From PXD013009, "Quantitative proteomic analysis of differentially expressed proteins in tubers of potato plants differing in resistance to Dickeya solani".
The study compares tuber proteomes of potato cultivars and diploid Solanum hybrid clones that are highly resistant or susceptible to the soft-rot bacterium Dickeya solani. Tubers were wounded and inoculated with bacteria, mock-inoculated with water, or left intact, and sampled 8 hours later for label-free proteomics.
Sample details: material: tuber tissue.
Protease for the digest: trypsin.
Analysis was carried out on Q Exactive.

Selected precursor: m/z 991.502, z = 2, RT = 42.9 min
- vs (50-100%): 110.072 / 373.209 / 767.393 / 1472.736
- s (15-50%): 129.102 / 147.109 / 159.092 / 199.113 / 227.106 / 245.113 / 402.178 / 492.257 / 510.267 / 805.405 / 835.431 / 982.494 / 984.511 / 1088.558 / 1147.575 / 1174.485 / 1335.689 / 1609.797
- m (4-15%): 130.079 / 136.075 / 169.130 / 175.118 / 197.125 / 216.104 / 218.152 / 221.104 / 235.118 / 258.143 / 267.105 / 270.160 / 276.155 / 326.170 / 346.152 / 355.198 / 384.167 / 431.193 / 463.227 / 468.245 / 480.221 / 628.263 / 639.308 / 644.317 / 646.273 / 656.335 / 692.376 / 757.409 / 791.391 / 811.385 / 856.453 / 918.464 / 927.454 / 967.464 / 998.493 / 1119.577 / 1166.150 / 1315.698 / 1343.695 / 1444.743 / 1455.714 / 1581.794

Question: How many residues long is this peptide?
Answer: The peptide has 16 residues.

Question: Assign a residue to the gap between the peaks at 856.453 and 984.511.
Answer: With a residue mass of 128.059, glutamine (Q) matches the gap of 128.058.

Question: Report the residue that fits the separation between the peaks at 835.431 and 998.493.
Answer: The peaks are 163.062 apart, matching tyrosine (Y) with residue mass 163.063.

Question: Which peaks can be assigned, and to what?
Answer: 276.16 -> y2, 373.21 -> y3, 510.27 -> y4, 639.31 -> y5, 835.43 -> y7, 998.49 -> y8, 1455.71 -> y12, 656.34 -> b5, 856.45 -> b7, 984.51 -> b8, 1147.58 -> b9, 1343.70 -> b11, 1472.74 -> b12, 1609.80 -> b13, 805.41 -> b13 2+, 129.10 -> y1-H2O, 258.14 -> y2-H2O, 355.20 -> y3-H2O, 492.26 -> y4-H2O, 1119.58 -> a9, 1315.70 -> a11, 1444.74 -> a12, 1581.79 -> a13, 982.49 -> precursor-H2O 2+, 235.12 -> internal-HP, 326.17 -> internal-PVE, 463.23 -> internal-PVEH, 110.07 -> imm(H), 136.08 -> imm(Y)

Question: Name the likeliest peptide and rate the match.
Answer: RELQETVQYPVEHPEK
ID confidence: 99%
Competing matches: none close

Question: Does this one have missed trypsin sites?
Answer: Cleavage was missed after R1, for a total of 1.

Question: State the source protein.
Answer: Uncharacterized protein (KY290_019908, A0ABQ7VID1), residues 492 to 507; the same sequence is also encoded elsewhere (other genes: 6).

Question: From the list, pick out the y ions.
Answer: y2, y3, y4, y5, y7, y8 and y12.